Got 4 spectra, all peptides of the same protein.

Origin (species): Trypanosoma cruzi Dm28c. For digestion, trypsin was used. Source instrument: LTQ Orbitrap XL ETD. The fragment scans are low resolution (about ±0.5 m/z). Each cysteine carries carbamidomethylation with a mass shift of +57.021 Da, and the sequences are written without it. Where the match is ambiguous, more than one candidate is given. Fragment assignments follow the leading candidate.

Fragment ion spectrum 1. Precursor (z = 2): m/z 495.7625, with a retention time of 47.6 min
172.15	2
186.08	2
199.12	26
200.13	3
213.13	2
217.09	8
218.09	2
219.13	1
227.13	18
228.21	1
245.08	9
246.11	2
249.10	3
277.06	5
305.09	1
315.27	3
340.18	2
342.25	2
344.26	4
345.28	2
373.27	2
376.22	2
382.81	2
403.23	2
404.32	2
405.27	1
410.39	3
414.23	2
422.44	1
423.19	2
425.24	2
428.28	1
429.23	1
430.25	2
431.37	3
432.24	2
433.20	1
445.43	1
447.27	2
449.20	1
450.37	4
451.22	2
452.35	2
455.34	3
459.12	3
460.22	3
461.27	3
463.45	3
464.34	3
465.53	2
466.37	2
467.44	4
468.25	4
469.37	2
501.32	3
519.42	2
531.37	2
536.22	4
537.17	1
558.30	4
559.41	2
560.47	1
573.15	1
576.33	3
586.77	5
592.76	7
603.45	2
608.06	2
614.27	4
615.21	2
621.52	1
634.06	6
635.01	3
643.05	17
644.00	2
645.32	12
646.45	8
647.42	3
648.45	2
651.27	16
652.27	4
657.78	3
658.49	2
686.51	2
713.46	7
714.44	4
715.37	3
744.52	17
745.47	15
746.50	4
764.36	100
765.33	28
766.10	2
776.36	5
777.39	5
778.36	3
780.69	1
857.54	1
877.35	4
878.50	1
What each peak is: 199.12: a2; 227.13: b2; 340.18: b3; 455.34: b4; 536.22: y4; 537.17: y4 isotope; 558.30: a5; 651.27: y5; 652.27: y5 isotope; 715.37: b6; 764.36: y6; 765.33: y6 isotope; 877.35: y7; 878.50: y7 isotope
Peptide: LILDMEEK (99%)

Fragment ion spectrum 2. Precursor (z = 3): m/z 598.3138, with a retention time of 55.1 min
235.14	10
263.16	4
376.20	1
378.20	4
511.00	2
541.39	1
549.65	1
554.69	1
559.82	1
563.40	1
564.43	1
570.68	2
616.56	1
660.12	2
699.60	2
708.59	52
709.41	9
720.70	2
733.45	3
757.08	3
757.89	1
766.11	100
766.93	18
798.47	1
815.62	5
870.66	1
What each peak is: 235.14: a2; 263.16: b2; 378.20: b3; 511.00: y13 3+; 660.12: y11 2+; 708.59: y12 2+; 733.45: y6; 757.08: y13-H2O 2+; 766.11: y13 2+
Peptide: YVDPSLTFHPFITQK (99%)

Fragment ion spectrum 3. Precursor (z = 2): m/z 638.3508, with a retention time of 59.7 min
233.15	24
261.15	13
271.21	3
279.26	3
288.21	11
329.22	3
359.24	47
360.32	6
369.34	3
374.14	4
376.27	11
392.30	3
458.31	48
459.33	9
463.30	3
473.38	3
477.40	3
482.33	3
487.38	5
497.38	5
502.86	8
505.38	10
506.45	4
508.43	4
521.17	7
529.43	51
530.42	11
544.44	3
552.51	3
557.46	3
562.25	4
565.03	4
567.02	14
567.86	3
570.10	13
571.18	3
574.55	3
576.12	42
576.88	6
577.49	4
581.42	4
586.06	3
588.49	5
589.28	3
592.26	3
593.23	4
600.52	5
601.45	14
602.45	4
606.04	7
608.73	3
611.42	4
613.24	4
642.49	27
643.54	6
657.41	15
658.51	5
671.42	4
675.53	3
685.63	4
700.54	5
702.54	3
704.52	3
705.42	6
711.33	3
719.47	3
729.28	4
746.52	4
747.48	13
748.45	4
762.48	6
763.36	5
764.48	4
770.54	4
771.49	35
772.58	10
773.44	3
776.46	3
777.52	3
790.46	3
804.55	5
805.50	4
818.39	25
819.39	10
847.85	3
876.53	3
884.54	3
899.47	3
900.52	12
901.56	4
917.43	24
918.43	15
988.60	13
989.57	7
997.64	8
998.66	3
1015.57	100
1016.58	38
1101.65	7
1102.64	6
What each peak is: 233.15: a2; 261.15: b2; 271.21: y2-NH3; 288.21: y2; 359.24: y3; 360.32: y3 isotope; 376.27: b3; 458.31: y4; 459.33: y4 isotope; 505.38: b4; 506.45: b4 isotope; 529.43: y5; 530.42: y5 isotope; 642.49: y6; 643.54: y6 isotope; 729.28: b6-H2O; 747.48: b6; 748.45: b6 isotope; 771.49: y7; 772.58: y7 isotope; 818.39: b7; 819.39: b7 isotope; 899.47: b8-H2O; 900.52: y8; 901.56: y8 isotope; 917.43: b8; 918.43: b8 isotope; 988.60: b9; 989.57: b9 isotope; 997.64: y9-H2O; 998.66: y9-H2O isotope; 1015.57: y9; 1016.58: y9 isotope; 1101.65: b10; 1102.64: b10 isotope
Peptide: FIDEELAVALR (85%) or FLDEELAVALR (15%)
The I/L forms fit the peaks equally well.

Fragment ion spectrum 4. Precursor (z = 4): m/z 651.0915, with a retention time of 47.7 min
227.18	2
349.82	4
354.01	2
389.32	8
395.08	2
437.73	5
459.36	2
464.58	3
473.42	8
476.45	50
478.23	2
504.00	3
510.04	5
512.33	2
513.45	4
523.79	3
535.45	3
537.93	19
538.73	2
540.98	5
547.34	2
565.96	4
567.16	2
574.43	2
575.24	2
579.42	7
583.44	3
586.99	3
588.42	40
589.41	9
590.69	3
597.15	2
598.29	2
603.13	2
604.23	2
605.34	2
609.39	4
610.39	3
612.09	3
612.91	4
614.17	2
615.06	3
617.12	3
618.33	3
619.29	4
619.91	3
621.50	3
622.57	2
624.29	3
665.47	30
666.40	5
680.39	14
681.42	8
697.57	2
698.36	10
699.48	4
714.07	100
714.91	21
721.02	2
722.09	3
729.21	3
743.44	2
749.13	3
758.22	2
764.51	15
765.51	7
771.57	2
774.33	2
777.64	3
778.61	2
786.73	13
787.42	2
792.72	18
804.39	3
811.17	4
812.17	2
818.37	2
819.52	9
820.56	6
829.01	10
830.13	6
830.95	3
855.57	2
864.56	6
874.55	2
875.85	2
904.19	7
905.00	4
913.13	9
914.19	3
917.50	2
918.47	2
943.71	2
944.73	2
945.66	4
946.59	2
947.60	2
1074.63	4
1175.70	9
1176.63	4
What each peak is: 227.18: b2; 476.45: y12 3+; 512.33: b4; 537.93: b10 2+; 588.42: b11 2+; 609.39: b5; 665.47: y11 2+; 680.39: b6; 698.36: y6; 699.48: y6 isotope; 714.07: y12 2+; 764.51: y13 2+; 786.73: y21-H2O 3+ or y21-NH3 3+; 792.72: y21 3+; 829.01: y14 2+; 874.55: b8; 913.13: y16 2+; 945.66: b9; 946.59: b9 isotope; 1074.63: b10; 1175.70: b11; 1176.63: b11 isotope
Peptide: LLERPAPPAETPPYSFHPEISPR (99%)

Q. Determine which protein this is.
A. Uncharacterized protein (TCDM_00274, V5C216).

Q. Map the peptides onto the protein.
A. FIDEELAVALR (332-342), LILDMEEK (655-662), LLERPAPPAETPPYSFHPEISPR (851-873), YVDPSLTFHPFITQK (1021-1035).

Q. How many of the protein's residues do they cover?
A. 5% coverage, from 57 of 1048 residues.